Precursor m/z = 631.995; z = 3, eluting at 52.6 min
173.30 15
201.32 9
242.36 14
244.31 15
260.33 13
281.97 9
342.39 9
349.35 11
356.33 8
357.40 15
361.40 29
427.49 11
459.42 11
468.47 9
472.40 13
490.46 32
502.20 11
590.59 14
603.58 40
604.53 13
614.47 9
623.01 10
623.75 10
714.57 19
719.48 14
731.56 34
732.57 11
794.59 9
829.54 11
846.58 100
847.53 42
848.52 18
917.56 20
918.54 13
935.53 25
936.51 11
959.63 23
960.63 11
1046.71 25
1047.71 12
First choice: IKNAYEESLDQLETLK
Probability correct: 99%
PTMs: none
Chemical formula: C83H136N20O30
Calculated mass: 1892.9731 Da
Intensity explained: 79%
Backbone bonds with an ion: 13 of 15
Identified fragments:
242.36  b2
260.33  y2
356.33  b3
361.40  y3
427.49  b4
459.42  b8-H2O²⁺
468.47  b8²⁺
472.40  y4-H2O
490.46  y4
590.59  b5
603.58  y5
604.53  y5 iso1
714.57  y6-NH3
719.48  b6
731.56  y6
732.57  y6 iso1
829.54  y7-NH3
846.58  y7
847.53  y7 iso1
917.56  b8-H2O
918.54  b8-H2O iso1
935.53  b8
936.51  b8 iso1
959.63  y8
960.63  y8 iso1
1046.71  y9
1047.71  y9 iso1

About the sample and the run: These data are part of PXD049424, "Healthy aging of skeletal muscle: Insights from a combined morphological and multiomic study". Sample species: Homo sapiens. Sample details: material: skeletal muscle biopsy; clinical group: healthy (no neuromuscular disorder); extract: whole tissue protein lysate, tryptic digest. Protease: trypsin. Data were collected with HCD fragmentation on Orbitrap Fusion Lumos. Low-resolution MS/MS; allow 0.5 m/z on fragment masses.